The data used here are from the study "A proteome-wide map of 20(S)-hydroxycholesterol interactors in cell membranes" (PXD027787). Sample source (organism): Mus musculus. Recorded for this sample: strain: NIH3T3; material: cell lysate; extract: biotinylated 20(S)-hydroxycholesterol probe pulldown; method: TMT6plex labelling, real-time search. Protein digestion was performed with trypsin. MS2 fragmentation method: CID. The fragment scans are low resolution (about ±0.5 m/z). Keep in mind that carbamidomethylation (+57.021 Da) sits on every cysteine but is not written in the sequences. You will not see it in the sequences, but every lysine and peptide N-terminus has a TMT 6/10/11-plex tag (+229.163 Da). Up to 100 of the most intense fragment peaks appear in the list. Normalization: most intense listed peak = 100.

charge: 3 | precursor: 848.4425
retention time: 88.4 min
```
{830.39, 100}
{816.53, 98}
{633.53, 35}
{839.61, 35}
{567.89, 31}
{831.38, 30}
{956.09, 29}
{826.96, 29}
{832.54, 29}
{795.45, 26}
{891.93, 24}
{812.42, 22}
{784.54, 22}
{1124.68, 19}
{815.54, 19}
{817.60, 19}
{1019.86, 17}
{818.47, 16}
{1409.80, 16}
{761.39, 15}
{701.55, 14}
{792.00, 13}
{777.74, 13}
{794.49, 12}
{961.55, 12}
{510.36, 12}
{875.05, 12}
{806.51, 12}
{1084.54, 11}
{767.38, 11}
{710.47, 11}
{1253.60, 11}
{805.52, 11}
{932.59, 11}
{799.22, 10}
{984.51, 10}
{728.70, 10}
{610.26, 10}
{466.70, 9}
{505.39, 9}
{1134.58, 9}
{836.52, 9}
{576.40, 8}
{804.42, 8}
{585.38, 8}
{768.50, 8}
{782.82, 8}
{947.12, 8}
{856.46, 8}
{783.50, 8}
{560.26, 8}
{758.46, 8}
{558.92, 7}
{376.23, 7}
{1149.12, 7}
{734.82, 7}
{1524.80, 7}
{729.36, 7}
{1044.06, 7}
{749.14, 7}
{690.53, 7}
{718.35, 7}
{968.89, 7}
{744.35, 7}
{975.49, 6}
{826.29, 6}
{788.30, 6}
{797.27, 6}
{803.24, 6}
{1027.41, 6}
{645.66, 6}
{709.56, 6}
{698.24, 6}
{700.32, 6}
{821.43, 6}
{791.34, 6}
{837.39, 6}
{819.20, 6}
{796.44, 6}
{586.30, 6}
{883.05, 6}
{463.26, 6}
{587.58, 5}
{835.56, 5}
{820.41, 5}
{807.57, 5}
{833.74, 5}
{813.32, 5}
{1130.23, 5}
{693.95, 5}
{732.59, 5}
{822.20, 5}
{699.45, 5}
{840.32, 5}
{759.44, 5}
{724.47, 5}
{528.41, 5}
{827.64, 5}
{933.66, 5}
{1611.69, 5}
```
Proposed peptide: QVAGPLHSN[Deamidated]GVEYEAQGAEK - confident, 98%
Mods: deamidation on N9 | Chemical formula: C105[13C]8H177N27[15N]2O37 | Calculated mass: 2542.3069 Da | Error: -0.5 ppm | Share of listed intensity explained: 37% | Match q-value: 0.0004 | Protein's organism: Mus musculus | Stretches of unproven order: Q1-V2, P5-L6, G10-V11
Explained peaks:
y_1	376.23
y_2	505.39
y_3	576.40
y_4	633.53
y_5	761.39
y_7	961.55
y_8	1124.68
y_9	1253.60
y_11	1409.80
y_12	1524.80
y_13++	806.51
y_14++	875.05
y_18++	1044.06
b_3	528.41
b_4	585.38
b_6	795.45
b_7	932.59
b_7++	466.70
b_9	1134.58
b_9++	567.89
b_12++	710.47
b_13++	792.00
b_14++	856.46
b_15++	891.93
b_16++	956.09
b_17++	984.51
y_6-NH3	815.54
b_12-H2O++	701.55
b_16-H2O++	947.12
b_3-H2O or b_8++	510.36
b_8 or b_18++	1019.86
b_19++ or y_19-H2O++	1084.54
b_6 isotope	796.44
b_7 isotope	933.66